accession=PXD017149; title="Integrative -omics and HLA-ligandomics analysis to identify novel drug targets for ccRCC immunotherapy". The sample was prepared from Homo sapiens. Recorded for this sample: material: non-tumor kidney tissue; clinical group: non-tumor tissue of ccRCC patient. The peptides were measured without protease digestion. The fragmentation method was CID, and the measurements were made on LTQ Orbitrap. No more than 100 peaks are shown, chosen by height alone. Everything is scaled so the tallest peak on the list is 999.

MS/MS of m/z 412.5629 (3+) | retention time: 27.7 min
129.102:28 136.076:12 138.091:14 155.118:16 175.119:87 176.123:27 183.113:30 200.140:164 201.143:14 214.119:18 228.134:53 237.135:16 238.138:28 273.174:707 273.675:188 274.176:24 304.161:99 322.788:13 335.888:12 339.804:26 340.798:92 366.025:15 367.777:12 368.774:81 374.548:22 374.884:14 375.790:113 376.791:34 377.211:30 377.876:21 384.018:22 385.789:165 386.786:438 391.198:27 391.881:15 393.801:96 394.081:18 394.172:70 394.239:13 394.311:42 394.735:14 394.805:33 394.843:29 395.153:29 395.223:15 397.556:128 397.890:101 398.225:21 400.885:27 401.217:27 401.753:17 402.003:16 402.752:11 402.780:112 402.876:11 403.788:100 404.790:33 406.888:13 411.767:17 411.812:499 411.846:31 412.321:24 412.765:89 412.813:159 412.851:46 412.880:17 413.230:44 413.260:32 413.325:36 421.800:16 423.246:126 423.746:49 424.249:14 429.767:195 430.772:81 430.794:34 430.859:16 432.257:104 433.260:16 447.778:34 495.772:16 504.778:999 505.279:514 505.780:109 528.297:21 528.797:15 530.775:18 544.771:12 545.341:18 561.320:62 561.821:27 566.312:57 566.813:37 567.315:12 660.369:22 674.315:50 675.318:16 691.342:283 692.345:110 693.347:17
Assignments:
y1 +R	175.119
y2 +E	304.161
y3 +K	432.257
y4 +I	545.341
y4^2	273.174
y5 +D	660.369
y6^2 +K	394.735
y7^2 +G	423.246
y8^2 +Y	504.778
y9^2 +L	561.320
y9^3	374.548
b2 +NL	228.134
b3 +Y	391.198
b6 +GKD	691.342
y8-H2O^2	495.772
b6-NH3	674.315
a2	200.140
prec-NH3^3	406.888
Imm-Y	136.076
y1+i	176.123
a2+i	201.143
y4^2+i	273.675
y4^2+2i	274.176
y9^3+i	374.884
y7^2+i	423.746
y7^2+2i	424.249
y3+i	433.260
y8^2+i	505.279
y8^2+2i	505.780
y9^2+i	561.821
b6-NH3+i	675.318
b6+i	692.345
b6+2i	693.347
Suggested sequence: NLYGKDIKER (very high)
Mods: none
Chemical formula: C54H90N16O17
Matched intensity: 52%
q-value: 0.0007
Order not fixed by the main ion series: none